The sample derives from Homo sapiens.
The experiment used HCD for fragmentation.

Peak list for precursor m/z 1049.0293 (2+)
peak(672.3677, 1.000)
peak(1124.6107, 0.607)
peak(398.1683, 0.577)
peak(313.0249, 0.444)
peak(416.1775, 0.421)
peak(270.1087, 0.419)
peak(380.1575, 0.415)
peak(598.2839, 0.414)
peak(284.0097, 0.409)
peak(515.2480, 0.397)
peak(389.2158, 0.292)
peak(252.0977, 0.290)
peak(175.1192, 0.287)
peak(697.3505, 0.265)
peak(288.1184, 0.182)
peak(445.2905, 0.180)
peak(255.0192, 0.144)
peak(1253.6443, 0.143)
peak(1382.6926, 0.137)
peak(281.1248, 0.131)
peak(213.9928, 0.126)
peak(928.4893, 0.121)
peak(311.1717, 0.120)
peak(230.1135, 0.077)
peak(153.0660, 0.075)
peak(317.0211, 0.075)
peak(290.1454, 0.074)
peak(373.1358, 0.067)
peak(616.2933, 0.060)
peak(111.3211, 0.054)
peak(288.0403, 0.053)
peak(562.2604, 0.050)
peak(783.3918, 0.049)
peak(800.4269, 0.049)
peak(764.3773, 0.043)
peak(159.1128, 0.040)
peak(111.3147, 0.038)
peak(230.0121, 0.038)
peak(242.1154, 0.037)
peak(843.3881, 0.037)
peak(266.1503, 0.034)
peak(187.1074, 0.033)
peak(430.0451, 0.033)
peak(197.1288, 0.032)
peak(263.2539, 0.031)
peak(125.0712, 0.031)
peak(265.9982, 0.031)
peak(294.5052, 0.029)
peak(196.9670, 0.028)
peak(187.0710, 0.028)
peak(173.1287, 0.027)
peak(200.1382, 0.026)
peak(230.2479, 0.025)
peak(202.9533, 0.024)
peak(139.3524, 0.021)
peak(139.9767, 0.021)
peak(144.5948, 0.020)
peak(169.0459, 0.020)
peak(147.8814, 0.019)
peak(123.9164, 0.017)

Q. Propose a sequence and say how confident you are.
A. (+42.01)-GSTQVTVEEPVQQPSVVDR
Assignment confidence: high, 99%

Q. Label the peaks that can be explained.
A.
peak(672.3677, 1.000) y6
peak(1124.6107, 0.607) y10
peak(398.1683, 0.577) b4-H2O
peak(313.0249, 0.444) ?
peak(416.1775, 0.421) b4
peak(270.1087, 0.419) b3-H2O
peak(380.1575, 0.415) ?
peak(598.2839, 0.414) b6-H2O
peak(284.0097, 0.409) ?
peak(515.2480, 0.397) b5
peak(389.2158, 0.292) y3
peak(252.0977, 0.290) ?
peak(175.1192, 0.287) y1
peak(697.3505, 0.265) b7-H2O
peak(288.1184, 0.182) b3
peak(445.2905, 0.180) ?
peak(255.0192, 0.144) ?
peak(1253.6443, 0.143) y11
peak(1382.6926, 0.137) y12
peak(281.1248, 0.131) ?
peak(213.9928, 0.126) ?
peak(928.4893, 0.121) y8
peak(311.1717, 0.120) ?
peak(230.1135, 0.077) TQ internal
peak(153.0660, 0.075) ?
peak(317.0211, 0.075) ?
peak(290.1454, 0.074) y2
peak(373.1358, 0.067) ?
peak(616.2933, 0.060) b6
peak(111.3211, 0.054) ?
peak(288.0403, 0.053) ?
peak(562.2604, 0.050) ?
peak(783.3918, 0.049) y7-NH3
peak(800.4269, 0.049) y7
peak(764.3773, 0.043) ?
peak(159.1128, 0.040) SV-CO internal
peak(111.3147, 0.038) ?
peak(230.0121, 0.038) ?
peak(242.1154, 0.037) ?
peak(843.3881, 0.037) ?
peak(266.1503, 0.034) ?
peak(187.1074, 0.033) SV internal
peak(430.0451, 0.033) ?
peak(197.1288, 0.032) PV internal
peak(263.2539, 0.031) ?
peak(125.0712, 0.031) ?
peak(265.9982, 0.031) ?
peak(294.5052, 0.029) ?
peak(196.9670, 0.028) ?
peak(187.0710, 0.028) b2
peak(173.1287, 0.027) ?
peak(200.1382, 0.026) ?
peak(230.2479, 0.025) ?
peak(202.9533, 0.024) ?
peak(139.3524, 0.021) ?
peak(139.9767, 0.021) ?
peak(144.5948, 0.020) ?
peak(169.0459, 0.020) ?
peak(147.8814, 0.019) ?
peak(123.9164, 0.017) ?

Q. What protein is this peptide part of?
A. Perilipin-3 (PLIN3, O60664), residues 10 to 28.

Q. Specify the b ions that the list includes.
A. b2, b3, b4, b5 and b6.

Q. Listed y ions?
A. y1, y2, y3, y6, y7, y8, y10, y11 and y12.

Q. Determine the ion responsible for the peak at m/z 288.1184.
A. The annotation at m/z 288.1184 is b3, which stands for the first 3 residues (GST), charge 1+.